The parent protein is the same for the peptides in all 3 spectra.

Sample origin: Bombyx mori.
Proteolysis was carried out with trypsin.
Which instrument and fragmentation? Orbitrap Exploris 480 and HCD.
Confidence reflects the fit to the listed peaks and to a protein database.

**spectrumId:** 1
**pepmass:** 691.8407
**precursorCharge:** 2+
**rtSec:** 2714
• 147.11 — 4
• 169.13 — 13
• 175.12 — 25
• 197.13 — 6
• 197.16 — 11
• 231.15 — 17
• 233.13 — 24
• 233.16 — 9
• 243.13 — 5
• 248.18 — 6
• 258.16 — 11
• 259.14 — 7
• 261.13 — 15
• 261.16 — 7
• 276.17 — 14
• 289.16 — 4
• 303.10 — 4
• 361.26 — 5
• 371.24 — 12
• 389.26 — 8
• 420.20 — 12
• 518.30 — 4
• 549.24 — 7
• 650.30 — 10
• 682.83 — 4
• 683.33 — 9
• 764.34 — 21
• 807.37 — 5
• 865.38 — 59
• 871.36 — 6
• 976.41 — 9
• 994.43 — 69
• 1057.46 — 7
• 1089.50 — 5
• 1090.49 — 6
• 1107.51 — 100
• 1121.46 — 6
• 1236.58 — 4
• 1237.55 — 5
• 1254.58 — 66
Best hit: KFLETNTEMNR
ID confidence: 99%
Not ruled out: none close
Explained peaks:
175.12 y1
289.16 y2
420.20 y3
549.24 y4
650.30 y5
764.34 y6
865.38 y7
994.43 y8
1107.51 y9
1254.58 y10
276.17 b2
518.30 b4
976.41 y8-H2O
1089.50 y9-H2O
1090.49 y9-NH3
1236.58 y10-H2O
1237.55 y10-NH3
258.16 b2-H2O
259.14 b2-NH3
371.24 b3-H2O
248.18 a2
361.26 a3
682.83 parent-H2O++
683.33 parent-NH3++
233.16 int(FL-CO)
243.13 int(LE)
261.16 int(FL)

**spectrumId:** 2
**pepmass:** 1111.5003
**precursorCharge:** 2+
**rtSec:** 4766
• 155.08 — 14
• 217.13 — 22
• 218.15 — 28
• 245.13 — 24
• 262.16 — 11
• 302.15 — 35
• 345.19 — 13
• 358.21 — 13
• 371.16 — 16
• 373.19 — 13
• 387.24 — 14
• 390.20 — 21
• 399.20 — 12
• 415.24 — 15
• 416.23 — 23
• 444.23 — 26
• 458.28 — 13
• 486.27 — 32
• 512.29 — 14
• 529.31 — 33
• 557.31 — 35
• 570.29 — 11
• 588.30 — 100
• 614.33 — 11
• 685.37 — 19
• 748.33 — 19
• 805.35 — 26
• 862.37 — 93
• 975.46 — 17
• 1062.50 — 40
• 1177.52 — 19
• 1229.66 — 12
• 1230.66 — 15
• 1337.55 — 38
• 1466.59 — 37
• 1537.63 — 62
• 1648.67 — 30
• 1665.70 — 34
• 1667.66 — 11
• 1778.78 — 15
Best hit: AAGPFLQAEC(cam)DSIGGC(cam)PTGDAK
ID confidence: 99%
Not ruled out: none close
Explained peaks:
218.15 y2
390.20 y4
588.30 y6
748.33 y7
805.35 y8
862.37 y9
975.46 y10
1062.50 y11
1177.52 y12
1337.55 y13
1466.59 y14
1537.63 y15
1665.70 y16
1778.78 y17
444.23 b5
557.31 b6
685.37 b7
570.29 y6-H2O
1648.67 y16-NH3
416.23 a5
529.31 a6
155.08 int(GP)
217.13 int(PF-CO)
245.13 int(PF)
302.15 int(GPF)
358.21 int(PFL)
371.16 int(PTGD)
373.19 int(AGPF)
415.24 int(GPFL)
486.27 int(PFLQ)

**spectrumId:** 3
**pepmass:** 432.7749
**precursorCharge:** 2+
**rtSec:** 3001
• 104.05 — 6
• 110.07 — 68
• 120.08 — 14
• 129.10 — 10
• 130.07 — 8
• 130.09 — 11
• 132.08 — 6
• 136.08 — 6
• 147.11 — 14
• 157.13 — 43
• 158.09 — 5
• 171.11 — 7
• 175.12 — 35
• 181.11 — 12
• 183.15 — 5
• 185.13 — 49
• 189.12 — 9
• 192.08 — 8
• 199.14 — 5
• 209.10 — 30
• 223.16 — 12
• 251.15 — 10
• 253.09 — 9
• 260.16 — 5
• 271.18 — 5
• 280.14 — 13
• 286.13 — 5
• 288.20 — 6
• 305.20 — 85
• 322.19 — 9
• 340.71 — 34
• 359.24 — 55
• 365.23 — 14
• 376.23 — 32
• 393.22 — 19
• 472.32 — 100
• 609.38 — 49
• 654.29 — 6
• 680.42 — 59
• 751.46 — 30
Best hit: LAAHIALR
ID confidence: 99%
Not ruled out: none close
Explained peaks:
175.12 y1
288.20 y2
359.24 y3
472.32 y4
609.38 y5
305.20 y5++
680.42 y6
340.71 y6++
751.46 y7
376.23 y7++
185.13 b2
393.22 b4
158.09 y1-NH3
271.18 y2-NH3
157.13 a2
365.23 a4
181.11 int(AH-CO)
209.10 int(AH)
280.14 int(AAH)
322.19 int(AHI)
110.07 imm. H

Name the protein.
LRP16 protein (732954, Q1HPZ5).

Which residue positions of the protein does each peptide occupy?
AAGPFLQAECDSIGGCPTGDAK (147-168), LAAHIALR (229-236), KFLETNTEMNR (240-250).

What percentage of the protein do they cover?
The peptides cover 41 of the 275 residues, i.e. 15%.